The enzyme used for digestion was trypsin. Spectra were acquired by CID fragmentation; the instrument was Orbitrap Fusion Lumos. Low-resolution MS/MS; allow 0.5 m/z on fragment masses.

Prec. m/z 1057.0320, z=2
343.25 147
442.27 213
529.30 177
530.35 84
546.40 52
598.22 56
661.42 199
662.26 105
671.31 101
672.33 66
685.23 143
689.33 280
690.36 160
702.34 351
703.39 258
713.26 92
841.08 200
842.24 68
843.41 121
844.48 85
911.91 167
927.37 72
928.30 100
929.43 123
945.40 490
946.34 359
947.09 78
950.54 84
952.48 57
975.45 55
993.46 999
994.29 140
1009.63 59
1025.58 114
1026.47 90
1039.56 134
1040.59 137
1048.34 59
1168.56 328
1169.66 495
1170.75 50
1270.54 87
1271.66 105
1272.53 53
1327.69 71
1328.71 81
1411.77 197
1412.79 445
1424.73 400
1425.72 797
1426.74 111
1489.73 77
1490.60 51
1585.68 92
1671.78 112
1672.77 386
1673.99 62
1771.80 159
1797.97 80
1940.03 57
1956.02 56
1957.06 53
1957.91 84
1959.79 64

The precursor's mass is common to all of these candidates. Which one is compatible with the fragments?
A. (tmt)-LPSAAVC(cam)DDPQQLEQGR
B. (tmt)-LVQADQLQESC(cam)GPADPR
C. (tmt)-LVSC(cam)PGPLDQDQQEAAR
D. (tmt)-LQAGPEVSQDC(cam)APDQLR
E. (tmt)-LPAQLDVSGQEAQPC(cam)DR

(C)

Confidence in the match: 99%
What each peak is: y8 945.40, y13 1424.73, y8 isotope 946.34, y6 702.34, b9 1168.56, b4 689.33, b2 442.27, a4 661.42, b11 1411.77, b3 529.30, b4 isotope 690.36, b1 343.25, y6-NH3 685.23, b6 843.41, a8 1025.58, y15 1671.78, b4-H2O 671.31, y8-NH3 928.30, y13++ 713.26, y11 1270.54, b6 isotope 844.48, b3 isotope 530.35, y8-H2O 927.37, y12 1327.69